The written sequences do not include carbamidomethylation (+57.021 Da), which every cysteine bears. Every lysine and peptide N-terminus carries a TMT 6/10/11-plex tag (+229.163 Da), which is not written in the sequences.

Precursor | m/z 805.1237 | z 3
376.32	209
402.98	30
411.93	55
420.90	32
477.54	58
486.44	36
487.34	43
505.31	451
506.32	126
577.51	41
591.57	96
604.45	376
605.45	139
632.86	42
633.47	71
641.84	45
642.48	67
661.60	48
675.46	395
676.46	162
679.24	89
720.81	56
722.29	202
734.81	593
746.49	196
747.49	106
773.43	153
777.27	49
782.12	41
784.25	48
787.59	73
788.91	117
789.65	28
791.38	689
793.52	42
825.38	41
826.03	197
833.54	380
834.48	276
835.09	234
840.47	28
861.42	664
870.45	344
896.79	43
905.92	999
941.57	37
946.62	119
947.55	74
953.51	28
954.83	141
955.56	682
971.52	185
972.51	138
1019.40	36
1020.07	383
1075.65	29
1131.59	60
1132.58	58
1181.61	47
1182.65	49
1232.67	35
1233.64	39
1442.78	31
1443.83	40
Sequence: ALHTSTMPITGQLSAAVEK
Match confidence: 99%
Close rivals: n/a
Mods: only the fixed ones
Formula: C100[13C]8H183N25[15N]2O32S
Bonds covered: 11 of 18
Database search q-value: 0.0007
Protein match: Methyl-CpG-binding domain protein 3 (MBD3, O95983)
Observed mass: 2412.349 Da
Specificity: one end was not made by the enzyme
Interpreted peaks: b16++ 905.92; b13++ 791.38; b12++ 734.81; y2+ 505.31; y4+ 675.46; y6+ 833.54; y3+ 604.45; b15++ 870.45; y1+ 376.32; y12++ 722.29; y5+ 746.49; b7+ 971.52; y4+ iso1 676.46; b17++ 954.83; y3+ iso1 605.45; b7+ iso1 972.51; y2+ iso1 506.32; y7+ 946.62; y5+ iso1 747.49; b9++ 591.57; y7+ iso1 947.55; y13++ 787.59; y9+ 1131.59; b9+ 1181.61; b10++ 641.84; y2-H2O+ 487.34; b10-H2O++ 632.86; b13-H2O++ 782.12; b7++ 486.44; y10+ 1232.67; b6++ 420.90; y12+ 1442.78; b7-H2O+ 953.51; b6+ 840.47

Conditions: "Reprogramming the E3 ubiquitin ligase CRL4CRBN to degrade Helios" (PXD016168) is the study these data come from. The sample material stems from Homo sapiens. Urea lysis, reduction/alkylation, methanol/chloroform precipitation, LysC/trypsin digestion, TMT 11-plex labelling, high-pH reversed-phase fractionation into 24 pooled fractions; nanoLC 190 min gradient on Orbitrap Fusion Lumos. Sample details: run type: fraction series; strain: Jurkat; material: cells; health: T-cell acute lymphoblastic leukemia cell line; time: 4 hours; tmt channels: vehicle (DMSO) x3, ALV1 1 µM, ALV2 1 µM; fraction: 6. The peptides come from proteins digested with trypsin. MS/MS on Orbitrap Fusion Lumos, fragmentation by CID. Fragment masses are of low resolution, good to about 0.5 m/z.